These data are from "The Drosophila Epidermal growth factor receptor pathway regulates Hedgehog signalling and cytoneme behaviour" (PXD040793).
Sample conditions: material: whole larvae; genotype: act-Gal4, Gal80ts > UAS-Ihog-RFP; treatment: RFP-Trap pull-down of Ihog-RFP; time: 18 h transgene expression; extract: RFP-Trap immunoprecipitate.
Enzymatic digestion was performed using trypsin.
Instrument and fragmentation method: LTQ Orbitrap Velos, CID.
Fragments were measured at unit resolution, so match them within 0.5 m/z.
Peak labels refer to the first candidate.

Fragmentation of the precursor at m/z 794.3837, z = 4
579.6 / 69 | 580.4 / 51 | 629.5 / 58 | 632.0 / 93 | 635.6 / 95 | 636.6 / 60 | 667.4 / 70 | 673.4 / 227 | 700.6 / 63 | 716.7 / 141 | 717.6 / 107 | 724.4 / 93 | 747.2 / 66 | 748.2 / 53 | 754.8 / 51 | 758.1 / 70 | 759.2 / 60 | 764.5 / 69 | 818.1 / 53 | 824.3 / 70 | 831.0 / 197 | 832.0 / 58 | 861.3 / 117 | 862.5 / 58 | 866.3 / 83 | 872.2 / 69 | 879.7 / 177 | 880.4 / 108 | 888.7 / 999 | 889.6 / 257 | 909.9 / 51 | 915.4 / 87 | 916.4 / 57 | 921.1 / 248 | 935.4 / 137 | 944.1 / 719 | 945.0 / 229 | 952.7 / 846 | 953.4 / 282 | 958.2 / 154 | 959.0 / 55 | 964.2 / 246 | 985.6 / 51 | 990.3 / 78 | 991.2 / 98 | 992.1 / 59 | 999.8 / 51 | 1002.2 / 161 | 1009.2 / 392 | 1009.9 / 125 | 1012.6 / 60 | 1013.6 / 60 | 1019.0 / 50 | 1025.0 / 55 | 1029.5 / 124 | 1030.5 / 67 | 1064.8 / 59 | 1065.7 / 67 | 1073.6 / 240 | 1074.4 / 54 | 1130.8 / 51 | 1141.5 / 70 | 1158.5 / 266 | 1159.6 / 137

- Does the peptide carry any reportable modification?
  No, none to report.

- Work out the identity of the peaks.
  632.0 [y12++] | 716.7 [y14++] | 747.2 [y7] | 831.0 [y16++] | 861.3 [y8] | 888.7 [y17++] | 952.7 [y18++] | 1009.2 [y19++] | 1029.5 [b9] | 1030.5 [b9 iso1] | 1073.6 [y20++] | 1141.5 [b10-NH3] | 1158.5 [b10] | 1159.6 [b10 iso1]

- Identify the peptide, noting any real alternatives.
  NGNEYKPLIEIQDNNGISNSINGYHADGK
Confidence: very strong
Alternative assignments: none